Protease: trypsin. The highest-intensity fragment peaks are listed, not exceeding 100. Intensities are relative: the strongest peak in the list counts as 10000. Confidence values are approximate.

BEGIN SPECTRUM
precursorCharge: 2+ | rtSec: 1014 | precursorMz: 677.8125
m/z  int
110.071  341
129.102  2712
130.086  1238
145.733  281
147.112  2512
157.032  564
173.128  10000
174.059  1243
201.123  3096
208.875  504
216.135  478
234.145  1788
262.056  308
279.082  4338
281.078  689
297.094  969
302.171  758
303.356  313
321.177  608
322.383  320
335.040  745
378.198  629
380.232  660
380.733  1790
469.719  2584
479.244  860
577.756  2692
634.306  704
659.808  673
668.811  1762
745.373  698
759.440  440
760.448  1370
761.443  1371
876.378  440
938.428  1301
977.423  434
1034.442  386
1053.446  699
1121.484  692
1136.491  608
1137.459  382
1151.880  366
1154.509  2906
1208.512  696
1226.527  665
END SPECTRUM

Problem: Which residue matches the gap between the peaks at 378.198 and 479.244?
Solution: The peaks are 101.046 apart, matching threonine (T) with residue mass 101.048.

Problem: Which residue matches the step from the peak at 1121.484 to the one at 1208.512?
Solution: Taking the difference yields 87.028, in agreement with serine (S), residue mass 87.032.

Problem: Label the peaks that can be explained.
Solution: 147.112: y1, 234.145: y2, 321.177: y3, 378.198: y4, 479.244: y5, 938.428: y8, 469.719: y8²⁺, 1053.446: y9, 1154.509: y10, 577.756: y10²⁺, 634.306: y11²⁺, 201.123: b2, 302.171: b3, 876.378: b7, 977.423: b8, 1034.442: b9, 1121.484: b10, 1208.512: b11, 129.102: y1-H2O, 130.086: y1-NH3, 216.135: y2-H2O, 1136.491: y10-H2O, 173.128: a2, 668.811: precursor-H2O²⁺

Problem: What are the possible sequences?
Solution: SITDC[Propionamide]RETGSSK [0.99]